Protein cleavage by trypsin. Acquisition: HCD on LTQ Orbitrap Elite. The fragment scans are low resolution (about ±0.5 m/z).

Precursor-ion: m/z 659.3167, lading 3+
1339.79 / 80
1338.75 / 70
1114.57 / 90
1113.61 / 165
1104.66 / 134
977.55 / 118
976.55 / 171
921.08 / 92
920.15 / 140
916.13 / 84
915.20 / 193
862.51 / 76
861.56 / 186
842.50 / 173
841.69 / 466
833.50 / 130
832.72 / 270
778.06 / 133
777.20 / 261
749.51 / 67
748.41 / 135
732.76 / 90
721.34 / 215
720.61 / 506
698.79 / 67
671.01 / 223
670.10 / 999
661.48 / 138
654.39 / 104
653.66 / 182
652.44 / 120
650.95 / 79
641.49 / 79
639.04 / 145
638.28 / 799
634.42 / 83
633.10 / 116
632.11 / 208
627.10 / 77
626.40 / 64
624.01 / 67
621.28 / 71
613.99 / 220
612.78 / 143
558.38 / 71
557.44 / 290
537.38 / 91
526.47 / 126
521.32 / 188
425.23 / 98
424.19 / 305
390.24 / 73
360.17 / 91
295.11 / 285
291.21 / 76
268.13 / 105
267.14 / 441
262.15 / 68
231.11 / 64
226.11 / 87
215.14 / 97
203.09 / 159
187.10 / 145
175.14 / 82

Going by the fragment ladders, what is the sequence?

The precursor appears at m/z 659.3167 with charge 3+; its neutral mass is 1974.928 Da.

Here is the y series, read from the C-terminus and starting from water plus a proton (19.018):
y1 175.14: +156.12 = R
y2 262.15: +87.01 = S
y3 390.24: +128.09 = K/Q
y4 521.32: +131.08 = M
y5 634.42: +113.10 = L/I
y6 748.41: +113.99 = N
y7 861.56: +113.15 = L/I
y8 976.55: +114.99 = D
y9 1113.61: +137.06 = H
y11 1338.75: +225.14 = maybe K/Q + P; order not shown
From: last y ion; to: whole peptide (MH+); difference: 637.19 = a stretch that the mass alone does not identify

Series: b; read from: N-terminus; start: a proton (1.007):
b2 295.11: +294.10 = maybe F + F, or F + M(+15.99), or M + Y, or M(+15.99) + M(+15.99); order not shown
b3 424.19: +129.08 = E
b4 537.38: +113.19 = L/I
b5 638.28: +100.90 = T

These steps get as far as [294.10]ELT[225.14]HDLNLM(K/Q)SR, leaving the gaps open. Mass does not tell L from I, so L stands for either.

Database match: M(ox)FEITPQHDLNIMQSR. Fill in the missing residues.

M(ox)F accounts for the 294.10 gap (calc. 294.104).
PQ accounts for the 225.14 gap (calc. 225.111).
Whole peptide: calculated 1974.929 Da, measured 1974.928.

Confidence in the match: 99%
Fragment assignments: 175.14 is y(1) | 262.15 is y(2) | 267.14 is a(2) | 295.11 is b(2) | 390.24 is y(3) | 424.19 is b(3) | 425.23 is b(3) M+1 | 521.32 is y(4) | 537.38 is b(4) | 557.44 is y(9)(2+) | 634.42 is y(5) | 638.28 is b(5) | 653.66 is precursor-H2O(3+) | 670.10 is y(11)(2+) | 720.61 is y(12)(2+) | 748.41 is y(6) | 749.51 is y(6) M+1 | 777.20 is y(13)(2+) | 841.69 is y(14)(2+) | 861.56 is y(7) | 862.51 is y(7) M+1 | 915.20 is y(15)(2+) | 976.55 is y(8) | 977.55 is y(8) M+1 | 1113.61 is y(9) | 1114.57 is y(9) M+1 | 1338.75 is y(11)